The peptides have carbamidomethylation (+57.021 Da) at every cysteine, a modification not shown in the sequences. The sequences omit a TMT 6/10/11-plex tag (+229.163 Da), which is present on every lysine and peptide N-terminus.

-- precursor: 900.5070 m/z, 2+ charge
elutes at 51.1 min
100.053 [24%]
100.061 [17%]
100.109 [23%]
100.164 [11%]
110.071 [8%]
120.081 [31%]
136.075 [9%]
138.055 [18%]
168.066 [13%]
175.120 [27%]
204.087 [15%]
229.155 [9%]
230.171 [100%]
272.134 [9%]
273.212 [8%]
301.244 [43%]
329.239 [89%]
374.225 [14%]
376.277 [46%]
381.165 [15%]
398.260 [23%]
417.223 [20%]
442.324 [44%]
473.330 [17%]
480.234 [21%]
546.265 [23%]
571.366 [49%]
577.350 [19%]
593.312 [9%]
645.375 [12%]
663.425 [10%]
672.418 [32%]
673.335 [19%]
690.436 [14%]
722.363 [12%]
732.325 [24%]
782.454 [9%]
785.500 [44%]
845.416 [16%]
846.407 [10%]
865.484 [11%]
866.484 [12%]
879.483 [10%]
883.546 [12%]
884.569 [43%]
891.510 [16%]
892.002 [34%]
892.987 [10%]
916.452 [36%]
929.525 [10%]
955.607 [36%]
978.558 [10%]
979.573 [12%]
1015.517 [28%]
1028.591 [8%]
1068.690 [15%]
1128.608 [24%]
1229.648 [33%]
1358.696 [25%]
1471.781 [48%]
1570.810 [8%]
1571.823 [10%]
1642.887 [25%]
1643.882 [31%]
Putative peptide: VLETLVALGEEQNR (0.99)
Elemental formula: C75[13C]4H135N20[15N]O26
Calculated monoisotopic mass: 1798.9992 Da
Mass error: +0.2 ppm
Intensity explained: 59%
Cleavages seen: 11 of 13
Taxon: Rattus norvegicus
Precursor neutral mass: 1798.999 Da
Stretches of unproven order: G9-E10, Q12-N13
What each peak is: 230.171 tag ion, 329.239 b1, 571.366 b3, 1471.781 y13, 785.500 b5, 442.324 b2, 884.569 b6, 301.244 a1, 916.452 y8, 955.607 b7, 892.002 precursor-NH3^2+, 1229.648 y11, 672.418 b4, 1015.517 y9, 175.120 y1, 1358.696 y12, 1128.608 y10, 732.325 y6, 546.265 y4, 417.223 y3, 891.510 precursor-H2O^2+, 845.416 y7, 1068.690 b8, 272.134 y2-NH3

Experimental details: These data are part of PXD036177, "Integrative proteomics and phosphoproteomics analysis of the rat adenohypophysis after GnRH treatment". The origin of the sample is Rattus norvegicus. Conditions of this sample: material: adenohypophysis; multiplexed conditions: negative control and GnRH (gonadorelin) treated. Digestion of the proteins employed trypsin. Setup: Q Exactive HF, HCD.